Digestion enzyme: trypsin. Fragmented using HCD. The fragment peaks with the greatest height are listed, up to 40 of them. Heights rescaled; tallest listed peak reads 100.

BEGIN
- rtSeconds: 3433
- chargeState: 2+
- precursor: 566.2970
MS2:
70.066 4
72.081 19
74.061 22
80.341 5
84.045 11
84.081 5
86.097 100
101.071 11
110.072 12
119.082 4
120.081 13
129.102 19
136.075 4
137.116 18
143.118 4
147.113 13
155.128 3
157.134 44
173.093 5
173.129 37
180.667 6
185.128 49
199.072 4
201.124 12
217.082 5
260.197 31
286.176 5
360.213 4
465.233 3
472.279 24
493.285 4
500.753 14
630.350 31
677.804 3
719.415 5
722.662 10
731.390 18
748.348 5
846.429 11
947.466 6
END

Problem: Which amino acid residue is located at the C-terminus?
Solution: Lysine (K).

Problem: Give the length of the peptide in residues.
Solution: 11 residues in total.

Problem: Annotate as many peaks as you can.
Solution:
mz,ion
147.113,y1+
260.197,y2+
472.279,y4+
630.350,y6+
731.390,y7+
846.429,y8+
947.466,y9+
185.128,b2+
286.176,b3+
129.102,y1-H2O+
465.233,y9-H2O++
500.753,y10-H2O++
157.134,a2+
173.093,int AT
199.072,int TN(+0.98)-H2O
217.082,int TN(+0.98)
70.066,imm(P)
74.061,imm(T)
84.081,imm(K-NH3)
86.097,imm(L/I)

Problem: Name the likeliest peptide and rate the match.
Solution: LATN(+0.98)TSAPDLK
Assignment confidence: 0.99
Other contenders: none found

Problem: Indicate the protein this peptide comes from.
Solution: Microtubule-associated protein 4 (MAP4, P27816), residues 923 to 933.

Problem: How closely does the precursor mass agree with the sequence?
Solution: From the calculated m/z, 566.2982, an error of -2.2 ppm follows.

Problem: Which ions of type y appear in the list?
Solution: y1, y2, y4, y6, y7, y8 and y9.